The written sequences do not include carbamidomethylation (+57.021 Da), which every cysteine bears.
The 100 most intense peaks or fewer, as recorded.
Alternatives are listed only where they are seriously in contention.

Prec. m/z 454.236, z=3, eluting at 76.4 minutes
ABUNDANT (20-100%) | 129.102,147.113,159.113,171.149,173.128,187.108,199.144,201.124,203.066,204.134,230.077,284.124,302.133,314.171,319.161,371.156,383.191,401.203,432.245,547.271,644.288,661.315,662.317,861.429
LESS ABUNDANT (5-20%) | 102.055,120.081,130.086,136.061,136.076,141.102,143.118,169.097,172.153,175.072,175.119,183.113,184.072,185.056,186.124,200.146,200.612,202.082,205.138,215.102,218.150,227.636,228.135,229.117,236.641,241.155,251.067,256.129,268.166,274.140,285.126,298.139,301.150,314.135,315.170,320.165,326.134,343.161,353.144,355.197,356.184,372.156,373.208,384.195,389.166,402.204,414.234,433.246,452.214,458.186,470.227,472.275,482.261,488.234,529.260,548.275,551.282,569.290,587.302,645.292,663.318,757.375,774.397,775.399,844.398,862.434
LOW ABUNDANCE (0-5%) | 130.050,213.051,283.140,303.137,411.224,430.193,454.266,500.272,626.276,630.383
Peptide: VVDSVSLNDLDGK, 99%
Formula: C57H97N15O23
Theoretical neutral mass: 1359.6882 Da
Intensity explained: 75%
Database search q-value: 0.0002
Precursor neutral mass: 1359.686 Da
Ions assigned: 129.102 y1-H2O+ | 130.086 y1-NH3+ | 147.113 y1+ | 171.149 a2+ | 172.153 a2+ 13C | 173.128 internal SL-CO | 175.072 internal DS-CO | 183.113 internal SL-H2O | 185.056 internal DS-H2O | 186.124 y2-H2O+ | 187.108 y2-NH3+ | 199.144 b2+ | 200.146 b2+ 13C | 201.124 internal SL | 202.082 internal ND-CO | 203.066 internal DS | 204.134 y2+ | 205.138 y2+ 13C | 215.102 internal VD | 228.135 internal LN | 229.117 internal DL | 230.077 internal ND | 274.140 y5++ | 301.150 y3-H2O+ | 302.133 y3-NH3+ | 303.137 y3-NH3+ 13C | 314.171 b3+ | 319.161 y3+ | 320.165 y3+ 13C | 343.161 internal LND | 373.208 a4+ | 383.191 b4-H2O+ | 384.195 b4-H2O+ 13C | 389.166 internal DSVS | 401.203 b4+ | 402.204 b4+ 13C | 414.234 y4-H2O+ | 430.193 internal SLND | 432.245 y4+ | 433.246 y4+ 13C | 458.186 internal NDLD | 472.275 a5+ | 482.261 b5-H2O+ | 500.272 b5+ | 529.260 y5-H2O+ | 547.271 y5+ | 548.275 y5+ 13C | 569.290 b6-H2O+ | 587.302 b6+ | 644.288 y6-NH3+ | 645.292 y6-NH3+ 13C | 661.315 y6+ | 662.317 y6+ 13C | 663.318 y6+ 13C2 | 757.375 y7-NH3+ | 774.397 y7+ | 775.399 y7+ 13C | 844.398 y8-NH3+ | 861.429 y8+ | 862.434 y8+ 13C

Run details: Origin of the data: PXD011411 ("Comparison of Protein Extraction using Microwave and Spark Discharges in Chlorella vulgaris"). Organism: Chlorella vulgaris. Conditions of this sample: material: whole cells; treatment: spark discharge; extract: pellet; time: directly processed. Protease: trypsin. Run on Q Exactive, fragmented with HCD.